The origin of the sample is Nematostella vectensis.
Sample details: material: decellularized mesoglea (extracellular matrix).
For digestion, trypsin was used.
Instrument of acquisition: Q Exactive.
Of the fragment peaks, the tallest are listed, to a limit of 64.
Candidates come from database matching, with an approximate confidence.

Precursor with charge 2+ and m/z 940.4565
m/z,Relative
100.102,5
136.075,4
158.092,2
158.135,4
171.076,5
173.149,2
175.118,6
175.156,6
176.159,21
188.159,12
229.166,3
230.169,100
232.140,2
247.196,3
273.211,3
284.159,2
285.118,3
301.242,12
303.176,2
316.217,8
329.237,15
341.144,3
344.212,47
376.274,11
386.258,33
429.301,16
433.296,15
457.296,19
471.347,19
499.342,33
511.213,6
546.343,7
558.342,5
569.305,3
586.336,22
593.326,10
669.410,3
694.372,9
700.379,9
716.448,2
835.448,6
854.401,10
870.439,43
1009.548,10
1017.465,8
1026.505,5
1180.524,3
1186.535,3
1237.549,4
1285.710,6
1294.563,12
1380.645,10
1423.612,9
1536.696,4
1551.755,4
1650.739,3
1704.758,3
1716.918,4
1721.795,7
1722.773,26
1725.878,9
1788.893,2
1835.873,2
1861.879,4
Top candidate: [TMT6plex]-NIEGGYYC[Carbamidomethyl]TC[Carbamidomethyl]GK[TMT6plex] (confidence 99%)
Mods: a TMT 6/10/11-plex tag on the N-terminus, carbamidomethylation on C8, carbamidomethylation on C10 and a TMT 6/10/11-plex tag on K12
Elemental formula: C75[13C]8H128N18[15N]2O25S2
Explained intensity: 48%
Bonds covered: 11 of 11
Observed mass: 1878.898 Da
Cleavage: one end was not made by the enzyme
What each peak is: imm. Y (136.075) | tag ion (230.169) | a1 (316.217) | b1 (344.212) | y1 (376.274) | a2 (429.301) | y2 (433.296) | b2 (457.296) | a3 (558.342) | b3-NH3 (569.305) | b3 (586.336) | y3 (593.326) | y4 (694.372) | b5 (700.379) | y5 (854.401) | y6 (1017.465) | b7 (1026.505) | y7 (1180.524) | b8 (1186.535) | y8 (1237.549) | y9 (1294.563) | y10 (1423.612) | y11 (1536.696)